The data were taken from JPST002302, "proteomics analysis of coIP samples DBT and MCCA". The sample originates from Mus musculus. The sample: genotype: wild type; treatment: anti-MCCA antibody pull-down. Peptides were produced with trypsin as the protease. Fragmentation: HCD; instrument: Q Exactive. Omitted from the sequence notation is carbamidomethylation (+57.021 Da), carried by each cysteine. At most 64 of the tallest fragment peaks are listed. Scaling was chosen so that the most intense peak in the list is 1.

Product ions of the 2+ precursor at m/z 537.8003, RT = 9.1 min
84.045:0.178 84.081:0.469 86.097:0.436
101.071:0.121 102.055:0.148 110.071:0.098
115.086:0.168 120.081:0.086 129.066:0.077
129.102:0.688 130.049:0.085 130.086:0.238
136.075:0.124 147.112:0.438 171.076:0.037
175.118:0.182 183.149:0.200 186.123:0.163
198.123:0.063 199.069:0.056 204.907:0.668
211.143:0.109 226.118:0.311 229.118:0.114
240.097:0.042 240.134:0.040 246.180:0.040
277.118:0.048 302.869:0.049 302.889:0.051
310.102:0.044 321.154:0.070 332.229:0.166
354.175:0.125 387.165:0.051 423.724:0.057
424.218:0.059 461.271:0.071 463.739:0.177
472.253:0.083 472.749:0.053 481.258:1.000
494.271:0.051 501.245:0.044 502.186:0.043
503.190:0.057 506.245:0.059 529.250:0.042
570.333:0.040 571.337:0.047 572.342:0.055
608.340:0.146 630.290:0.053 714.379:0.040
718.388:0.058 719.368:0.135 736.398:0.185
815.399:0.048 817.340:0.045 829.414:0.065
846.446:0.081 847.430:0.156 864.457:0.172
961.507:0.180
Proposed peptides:
  LPQQFEGKK: 0.99
Molecular formula: C49H79N13O14
Calculated mass: 1073.5869 Da
Error: -0.8 ppm
Matched intensity: 70%
Cleavages seen: 7 of 8
Fragment matches: 481.26 [y8++], 129.10 [y1-H2O], 84.08 [immonium K-NH3], 147.11 [y1], 86.10 [immonium L/I], 226.12 [internal-PQ], 130.09 [y1-NH3], 183.15 [a2], 736.40 [y6], 961.51 [y8], 84.05 [immonium E-H2O], 864.46 [y7], 332.23 [y3], 186.12 [internal-GK], 847.43 [y7-NH3], 102.06 [immonium E], 608.34 [y5], 719.37 [y6-NH3], 354.18 [internal-PQQ], 101.07 [immonium Q], 211.14 [b2], 120.08 [immonium F], 472.25 [y8-H2O++], 846.45 [y7-H2O], 461.27 [y4], 198.12 [internal-PQ-CO], 424.22 [y7-NH3++], 718.39 [y6-H2O], 423.72 [y7-H2O++], 630.29 [internal-PQQFE], 472.75 [y8-NH3++], 277.12 [internal-FE], 501.25 [internal-PQQF]